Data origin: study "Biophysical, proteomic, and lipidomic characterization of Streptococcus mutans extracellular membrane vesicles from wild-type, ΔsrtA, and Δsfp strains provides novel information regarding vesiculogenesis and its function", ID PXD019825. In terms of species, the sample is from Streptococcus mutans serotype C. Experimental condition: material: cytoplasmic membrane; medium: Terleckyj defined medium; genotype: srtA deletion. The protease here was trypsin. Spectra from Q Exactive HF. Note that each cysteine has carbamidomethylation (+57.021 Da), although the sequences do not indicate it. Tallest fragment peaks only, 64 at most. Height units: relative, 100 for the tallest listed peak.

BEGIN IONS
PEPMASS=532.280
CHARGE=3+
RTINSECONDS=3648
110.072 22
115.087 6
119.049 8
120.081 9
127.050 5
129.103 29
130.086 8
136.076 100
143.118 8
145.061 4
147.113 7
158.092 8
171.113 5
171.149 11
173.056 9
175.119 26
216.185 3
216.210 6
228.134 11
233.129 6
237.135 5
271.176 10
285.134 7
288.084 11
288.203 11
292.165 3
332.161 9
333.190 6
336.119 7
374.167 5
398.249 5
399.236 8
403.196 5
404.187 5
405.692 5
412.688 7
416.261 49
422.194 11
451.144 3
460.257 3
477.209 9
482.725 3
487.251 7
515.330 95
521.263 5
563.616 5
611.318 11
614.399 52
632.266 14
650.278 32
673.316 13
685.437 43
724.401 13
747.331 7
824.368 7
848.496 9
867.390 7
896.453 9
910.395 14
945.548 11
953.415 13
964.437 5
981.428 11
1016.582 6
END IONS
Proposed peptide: DGDYKAPYAVVQLR (confidence 99%)
Modified residues: none
Bond coverage: 12 of 13
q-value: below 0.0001
Protein: Methylenetetrahydrofolate--tRNA-(uracil-5-)-methyltransferase TrmFO (trmFO, P05428)
Location: 262-275
Organism: Streptococcus mutans
Measured neutral mass: 1593.818 Da
Assignments: 136.076 = imm(Y); 143.118 = AV-CO internal; 145.061 = a2; 158.092 = y1-NH3; 171.113 = AV internal; 173.056 = b2; 175.119 = y1; 228.134 = VQ internal; 271.176 = y2-NH3; 288.084 = b3; 288.203 = y2; 292.165 = YK internal; 332.161 = APY internal; 336.119 = GDY internal; 374.167 = b7^2; 398.249 = y3-H2O; 399.236 = y3-NH3; 403.196 = APYA internal; 416.261 = y3; 451.144 = b4; 460.257 = YKAP internal; 515.330 = y4; 614.399 = y5; 632.266 = b6-H2O; 650.278 = b6; 685.437 = y6; 747.331 = b7; 848.496 = y7; 910.395 = b8; 945.548 = y8; 981.428 = b9; 1016.582 = y9
Likely co-fragmented peptide: FHHVSTDEVYGDLPLREDLPGHGEGPGEK (6+), giving 147.113 = y1; 285.134 = b2; 422.194 = b3; 487.251 = y5; 521.263 = b4; 673.316 = y7; 824.368 = b7; 867.390 = y9; 953.415 = b8